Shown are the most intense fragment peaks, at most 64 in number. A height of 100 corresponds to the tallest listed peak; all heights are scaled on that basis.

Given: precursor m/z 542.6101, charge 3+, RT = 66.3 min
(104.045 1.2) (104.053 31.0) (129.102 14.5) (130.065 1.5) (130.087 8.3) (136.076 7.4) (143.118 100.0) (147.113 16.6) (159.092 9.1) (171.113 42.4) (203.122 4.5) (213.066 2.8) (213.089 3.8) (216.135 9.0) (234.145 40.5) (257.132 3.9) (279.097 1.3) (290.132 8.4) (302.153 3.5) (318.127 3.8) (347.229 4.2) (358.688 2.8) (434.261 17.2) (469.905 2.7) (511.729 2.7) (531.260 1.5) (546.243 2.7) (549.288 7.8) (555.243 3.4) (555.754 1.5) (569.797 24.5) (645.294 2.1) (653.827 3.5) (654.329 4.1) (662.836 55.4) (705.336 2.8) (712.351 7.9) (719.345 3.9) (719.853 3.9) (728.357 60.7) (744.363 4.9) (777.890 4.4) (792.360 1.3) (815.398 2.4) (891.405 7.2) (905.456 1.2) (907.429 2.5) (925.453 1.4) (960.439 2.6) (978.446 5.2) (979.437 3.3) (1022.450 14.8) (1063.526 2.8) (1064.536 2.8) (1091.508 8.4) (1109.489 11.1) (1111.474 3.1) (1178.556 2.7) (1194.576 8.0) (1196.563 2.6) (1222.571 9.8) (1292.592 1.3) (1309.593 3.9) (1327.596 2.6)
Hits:
- AVMWGRNVYDSISK, probability 99%
Mods: none
Formula: C72H112N20O21S
Bond coverage: 11 of 13
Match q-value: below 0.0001
Measured neutral mass: 1624.808 Da
Order not shown by the fragments: G5-N7
Peak assignments:
(104.045 1.2)(n/a) (104.053 31.0)(imm. M) (129.102 14.5)(y1-H2O+) (130.065 1.5)(n/a) (130.087 8.3)(y1-NH3+) (136.076 7.4)(imm. Y) (143.118 100.0)(a2+) (147.113 16.6)(y1+) (159.092 9.1)(imm. W) (171.113 42.4)(b2+) (203.122 4.5)(n/a) (213.066 2.8)(n/a) (213.089 3.8)(n/a) (216.135 9.0)(y2-H2O+) (234.145 40.5)(y2+) (257.132 3.9)(n/a) (279.097 1.3)(int YD) (290.132 8.4)(int MW-CO) (302.153 3.5)(b3+) (318.127 3.8)(int MW) (347.229 4.2)(y3+) (358.688 2.8)(n/a) (434.261 17.2)(y4+) (469.905 2.7)(n/a) (511.729 2.7)(n/a) (531.260 1.5)(n/a) (546.243 2.7)(n/a) (549.288 7.8)(y5+) (555.243 3.4)(n/a) (555.754 1.5)(n/a) (569.797 24.5)(y10++) (645.294 2.1)(n/a) (653.827 3.5)(y11-H2O++) (654.329 4.1)(y11-NH3++) (662.836 55.4)(y11++) (705.336 2.8)(n/a) (712.351 7.9)(y6+) (719.345 3.9)(y12-H2O++) (719.853 3.9)(y12-H2O++ isotope) (728.357 60.7)(y12++) (744.363 4.9)(n/a) (777.890 4.4)(y13++) (792.360 1.3)(n/a) (815.398 2.4)(b7+) (891.405 7.2)(n/a) (905.456 1.2)(n/a) (907.429 2.5)(n/a) (925.453 1.4)(n/a) (960.439 2.6)(n/a) (978.446 5.2)(n/a) (979.437 3.3)(n/a) (1022.450 14.8)(n/a) (1063.526 2.8)(n/a) (1064.536 2.8)(y9-NH3+) (1091.508 8.4)(n/a) (1109.489 11.1)(n/a) (1111.474 3.1)(n/a) (1178.556 2.7)(n/a) (1194.576 8.0)(n/a) (1196.563 2.6)(n/a) (1222.571 9.8)(n/a) (1292.592 1.3)(n/a) (1309.593 3.9)(n/a) (1327.596 2.6)(n/a)

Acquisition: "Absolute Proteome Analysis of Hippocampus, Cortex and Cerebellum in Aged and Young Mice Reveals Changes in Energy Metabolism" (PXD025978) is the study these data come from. The sample analysed here came from Mus musculus. Conditions of this sample: strain: C57BL/10J; extract: SDS lysate, MED FASP LysC and trypsin digest. The protease here was trypsin. Spectra were recorded on Q Exactive HF using HCD fragmentation.